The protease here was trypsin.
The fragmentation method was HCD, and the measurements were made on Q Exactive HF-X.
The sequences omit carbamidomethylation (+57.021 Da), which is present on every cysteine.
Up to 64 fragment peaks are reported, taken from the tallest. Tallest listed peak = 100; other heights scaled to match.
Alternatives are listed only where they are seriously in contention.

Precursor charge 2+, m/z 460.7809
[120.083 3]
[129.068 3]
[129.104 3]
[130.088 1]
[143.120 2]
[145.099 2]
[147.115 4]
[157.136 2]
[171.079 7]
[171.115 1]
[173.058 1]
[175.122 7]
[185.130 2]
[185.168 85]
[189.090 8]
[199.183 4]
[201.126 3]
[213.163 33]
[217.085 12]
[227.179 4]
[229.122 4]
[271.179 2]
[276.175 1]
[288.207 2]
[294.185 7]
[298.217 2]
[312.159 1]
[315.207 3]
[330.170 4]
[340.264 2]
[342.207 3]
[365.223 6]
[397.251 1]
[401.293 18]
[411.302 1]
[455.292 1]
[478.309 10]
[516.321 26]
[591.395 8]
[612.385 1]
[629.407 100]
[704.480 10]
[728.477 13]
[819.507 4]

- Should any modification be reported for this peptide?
  No, none to report.

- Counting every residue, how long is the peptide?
  The peptide has 8 residues.

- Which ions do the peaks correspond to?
  147.115 (y1), 294.185 (y2), 365.223 (y3), 478.309 (y4), 591.395 (y5), 704.480 (y6), 819.507 (y7), 217.085 (b2), 330.170 (b3), 129.104 (y1-H2O), 130.088 (y1-NH3), 276.175 (y2-H2O), 312.159 (b3-H2O), 189.090 (a2), 120.083 (imm. F)

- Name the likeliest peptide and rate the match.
  TDLILAFK (0.99)

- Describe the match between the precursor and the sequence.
  Theoretical m/z = 460.7762, thus error = +10.2 ppm.

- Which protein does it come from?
  Release factor glutamine methyltransferase (prmC, A0A7Z8D353, Carnobacterium divergens), residues 41 to 48.

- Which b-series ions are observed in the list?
  b2 and b3.